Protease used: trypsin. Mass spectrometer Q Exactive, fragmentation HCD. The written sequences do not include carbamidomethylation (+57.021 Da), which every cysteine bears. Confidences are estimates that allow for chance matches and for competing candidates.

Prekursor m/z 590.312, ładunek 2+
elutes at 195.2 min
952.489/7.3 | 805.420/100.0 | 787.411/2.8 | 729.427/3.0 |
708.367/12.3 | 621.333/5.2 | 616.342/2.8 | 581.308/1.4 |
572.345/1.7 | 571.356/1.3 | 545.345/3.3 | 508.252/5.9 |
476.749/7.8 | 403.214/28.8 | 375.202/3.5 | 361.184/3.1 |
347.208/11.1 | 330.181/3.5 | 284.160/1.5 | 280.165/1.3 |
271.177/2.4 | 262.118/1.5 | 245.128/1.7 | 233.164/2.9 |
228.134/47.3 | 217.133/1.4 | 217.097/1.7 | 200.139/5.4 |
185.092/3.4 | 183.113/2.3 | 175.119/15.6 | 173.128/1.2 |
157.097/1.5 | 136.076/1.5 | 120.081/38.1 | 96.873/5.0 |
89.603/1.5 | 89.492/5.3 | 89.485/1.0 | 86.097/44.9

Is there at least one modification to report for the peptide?
No reportable modification.

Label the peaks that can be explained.
86.10 is immonium L/I | 120.08 is immonium F | 157.10 is internal PS-CO | 175.12 is y1 | 185.09 is internal PS | 200.14 is a3 | 217.13 is internal FP-CO | 228.13 is b3 | 245.13 is internal FP | 347.21 is a4 | 361.18 is y3 | 375.20 is b4 | 403.21 is y7++ | 476.75 is y8++ | 508.25 is y4 | 581.31 is precursor-H2O++ | 621.33 is y5 | 708.37 is y6 | 787.41 is y7-H2O | 805.42 is y7 | 952.49 is y8

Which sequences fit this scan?
1. GGLFPSLFADR, 99%

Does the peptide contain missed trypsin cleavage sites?
No.

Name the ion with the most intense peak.
That peak, m/z 805.420, is y7: the last 7 residues (PSLFADR), charge 1+.

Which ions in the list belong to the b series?
b3 and b4.

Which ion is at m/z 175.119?
The annotation at m/z 175.119 is y1, which stands for the last residue (R), charge 1+.